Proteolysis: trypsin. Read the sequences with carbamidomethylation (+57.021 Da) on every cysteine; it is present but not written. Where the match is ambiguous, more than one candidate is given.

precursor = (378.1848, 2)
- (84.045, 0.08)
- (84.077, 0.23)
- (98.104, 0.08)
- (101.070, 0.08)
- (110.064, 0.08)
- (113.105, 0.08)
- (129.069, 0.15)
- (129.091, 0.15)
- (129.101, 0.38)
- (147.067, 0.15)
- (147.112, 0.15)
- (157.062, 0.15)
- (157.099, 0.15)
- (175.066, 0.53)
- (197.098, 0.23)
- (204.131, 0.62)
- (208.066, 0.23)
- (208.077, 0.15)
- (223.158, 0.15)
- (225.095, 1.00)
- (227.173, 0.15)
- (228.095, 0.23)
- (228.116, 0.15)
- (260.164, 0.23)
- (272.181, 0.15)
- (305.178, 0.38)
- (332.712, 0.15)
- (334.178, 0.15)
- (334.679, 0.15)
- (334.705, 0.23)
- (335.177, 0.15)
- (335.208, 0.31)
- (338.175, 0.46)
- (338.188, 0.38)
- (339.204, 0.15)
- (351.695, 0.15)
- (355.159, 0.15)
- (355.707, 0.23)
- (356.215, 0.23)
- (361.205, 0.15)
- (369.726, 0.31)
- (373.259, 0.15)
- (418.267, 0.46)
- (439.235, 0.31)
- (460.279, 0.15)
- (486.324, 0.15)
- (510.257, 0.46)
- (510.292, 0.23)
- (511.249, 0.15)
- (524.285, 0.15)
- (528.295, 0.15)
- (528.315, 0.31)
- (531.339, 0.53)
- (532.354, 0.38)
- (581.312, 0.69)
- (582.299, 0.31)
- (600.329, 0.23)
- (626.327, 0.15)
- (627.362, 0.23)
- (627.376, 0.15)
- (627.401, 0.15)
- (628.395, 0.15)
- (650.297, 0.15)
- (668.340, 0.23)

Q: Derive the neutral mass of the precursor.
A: Take the m/z, subtract 1.00728, multiply what remains by 2, and you get 754.355 Da.

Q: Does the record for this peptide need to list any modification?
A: No, nothing to report.

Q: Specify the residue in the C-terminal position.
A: Arginine (R)

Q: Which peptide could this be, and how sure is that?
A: SSATAYR
Confidence: near certain

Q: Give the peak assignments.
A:
m/z 338.188: y2
m/z 510.257: y4
m/z 581.312: y5
m/z 668.340: y6
m/z 334.679: y6 2+
m/z 175.066: b2
m/z 157.062: b2-H2O
m/z 228.095: b3-H2O

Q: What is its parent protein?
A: Outer membrane beta-barrel protein (BB432_00070, A0AAX0RKW8, Helicobacter pylori), residues 566 to 572.

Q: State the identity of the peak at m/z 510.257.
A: Ion y4 is the peak at m/z 510.257: the last 4 residues (TAYR), charge 1+.